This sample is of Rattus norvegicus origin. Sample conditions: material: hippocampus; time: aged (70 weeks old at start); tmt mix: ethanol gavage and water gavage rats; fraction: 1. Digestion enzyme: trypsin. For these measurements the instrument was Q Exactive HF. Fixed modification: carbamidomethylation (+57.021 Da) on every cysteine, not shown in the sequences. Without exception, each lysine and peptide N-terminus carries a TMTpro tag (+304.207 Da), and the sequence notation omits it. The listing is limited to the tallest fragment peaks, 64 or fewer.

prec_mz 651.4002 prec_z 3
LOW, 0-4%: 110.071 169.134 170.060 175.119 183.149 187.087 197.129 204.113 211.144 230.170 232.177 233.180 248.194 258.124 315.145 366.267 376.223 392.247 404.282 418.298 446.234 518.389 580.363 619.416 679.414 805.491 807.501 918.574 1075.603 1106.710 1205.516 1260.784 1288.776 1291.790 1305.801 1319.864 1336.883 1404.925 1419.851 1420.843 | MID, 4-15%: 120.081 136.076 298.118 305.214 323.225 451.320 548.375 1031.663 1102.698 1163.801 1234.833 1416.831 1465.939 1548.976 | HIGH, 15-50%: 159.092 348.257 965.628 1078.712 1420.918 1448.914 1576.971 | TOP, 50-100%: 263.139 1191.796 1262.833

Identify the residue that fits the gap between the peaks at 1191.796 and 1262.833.
Subtraction gives 71.037, which matches the residue mass of alanine (A) (71.037).

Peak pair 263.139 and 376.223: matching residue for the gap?
The separation is 113.084, consistent with leucine or isoleucine (L/I) at residue mass 113.084.

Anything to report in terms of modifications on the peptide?
No.

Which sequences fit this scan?
LKDLIAWQIPF, probability 0.99

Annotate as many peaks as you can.
1262.833: b6, 263.139: y2, 1191.796: b5, 1078.712: b4, 965.628: b3, 1576.971: b8, 1448.914: b7, 159.092: imm. W, 1420.918: a7, 120.081: imm. F, 1163.801: a5, 305.214: intact tag, 1234.833: a6, 1548.976: a8, 418.298: b1, 258.124: internal-AW, 183.149: internal-IP-CO, 315.145: internal-WQ, 376.223: y3, 211.144: internal-IP

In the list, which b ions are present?
b1, b3, b4, b5, b6, b7 and b8.

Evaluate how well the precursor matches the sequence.
Using the theoretical m/z of 651.4003, one obtains an error of -0.2 ppm.

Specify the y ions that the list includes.
y2 and y3.